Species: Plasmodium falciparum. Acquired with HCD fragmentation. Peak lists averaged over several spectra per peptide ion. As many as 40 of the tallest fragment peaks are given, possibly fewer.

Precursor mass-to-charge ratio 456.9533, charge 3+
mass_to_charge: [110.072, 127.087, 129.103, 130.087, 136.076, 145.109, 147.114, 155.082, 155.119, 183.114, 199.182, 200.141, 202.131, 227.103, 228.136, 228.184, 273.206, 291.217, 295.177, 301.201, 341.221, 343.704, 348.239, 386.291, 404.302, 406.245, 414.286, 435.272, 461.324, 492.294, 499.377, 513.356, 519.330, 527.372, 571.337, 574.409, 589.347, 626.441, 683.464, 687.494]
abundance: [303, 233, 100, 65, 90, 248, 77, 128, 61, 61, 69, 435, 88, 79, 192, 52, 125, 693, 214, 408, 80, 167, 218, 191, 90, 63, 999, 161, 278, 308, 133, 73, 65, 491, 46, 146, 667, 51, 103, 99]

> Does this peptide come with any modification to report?
Yes, modified as follows: an iTRAQ 4-plex tag on the N-terminus and an iTRAQ 4-plex tag on K12.

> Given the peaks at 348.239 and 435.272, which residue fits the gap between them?
The match is serine (S): gap 87.033, residue mass 87.032.

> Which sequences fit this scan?
[+144.1021]-GVLLVGPPGSGK[+144.1021]
Match probability: 99%

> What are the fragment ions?
127.09 is int(GP-CO), 145.11 is tag ion, 155.08 is int(GP), 202.13 is b1, 273.21 is a2, 291.22 is y1, 295.18 is y5 2+, 301.20 is b2, 343.70 is y6 2+, 348.24 is y2, 386.29 is a3, 414.29 is b3, 435.27 is y3, 492.29 is y4, 499.38 is a4, 527.37 is b4, 571.34 is y5-H2O, 589.35 is y5, 626.44 is b5, 683.46 is b6

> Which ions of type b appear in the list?
b1, b2, b3, b4, b5 and b6.